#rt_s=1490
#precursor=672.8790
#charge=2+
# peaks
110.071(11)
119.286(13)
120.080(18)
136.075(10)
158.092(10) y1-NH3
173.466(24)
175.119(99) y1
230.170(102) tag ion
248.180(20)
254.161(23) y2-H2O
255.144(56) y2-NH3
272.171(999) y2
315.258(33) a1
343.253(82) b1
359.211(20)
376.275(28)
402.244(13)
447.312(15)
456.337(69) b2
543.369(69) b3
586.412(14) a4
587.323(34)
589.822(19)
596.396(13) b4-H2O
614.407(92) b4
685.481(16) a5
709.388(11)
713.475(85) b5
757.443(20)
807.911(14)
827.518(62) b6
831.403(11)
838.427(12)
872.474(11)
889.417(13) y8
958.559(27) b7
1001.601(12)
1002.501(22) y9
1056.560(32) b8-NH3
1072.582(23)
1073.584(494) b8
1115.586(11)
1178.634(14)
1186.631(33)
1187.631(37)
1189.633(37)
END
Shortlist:
1. [TMT6plex]-LLSAVNMDPR | 99%
Calculated mass: 1343.7434 Da
Share of listed intensity explained: 84%
Protein: Small ribosomal subunit protein uS4m (CTHT_0032490, G0S573)
Location: 74-83
Observed mass: 1343.743 Da

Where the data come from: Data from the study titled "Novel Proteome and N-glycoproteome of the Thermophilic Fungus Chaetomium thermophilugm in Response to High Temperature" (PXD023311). This one is from Thermochaetoides thermophila. The study asks how the thermophilic fungus Chaetomium thermophilum adapts to high temperature. Mycelia grown for 3 days at the minimum, optimum and maximum growth temperatures (30, 50 and 55 °C) were compared by TMT-labelled quantitative proteomics and HILIC-enriched N-glycoproteomics. Sample conditions: strain: CGMCC 3.17990; material: mycelium; medium: CCM medium; time: 3 days growth; temperature: 30, 50 and 55 °C mixed in one TMT set; fraction: 18. Digestion enzyme: trypsin. Spectra from Q Exactive Plus, fragmentation method HCD.